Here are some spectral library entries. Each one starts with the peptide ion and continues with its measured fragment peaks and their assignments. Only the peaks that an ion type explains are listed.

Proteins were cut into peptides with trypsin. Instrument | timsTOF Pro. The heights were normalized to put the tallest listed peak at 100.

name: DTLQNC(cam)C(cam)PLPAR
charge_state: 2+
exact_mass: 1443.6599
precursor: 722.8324
masses: [312.149, 343.206, 549.747, 553.338, 558.255, 572.272, 614.789, 665.335, 713.362, 714.302, 714.321, 873.396, 987.437, 1098.475, 1115.502]
heights: [22, 37, 21, 100, 17, 13, 27, 26, 17, 14, 34, 59, 73, 20, 32]
label: ["b3-H2O+", "y3+", "y9-NH3++", "y5+", "y9++", "b5+", "y10++", "y11++", "y6+", "b6-H2O+", "precursor-NH3++", "y7+", "y8+", "y9-NH3+", "y9+"]
How sure: confident, 99%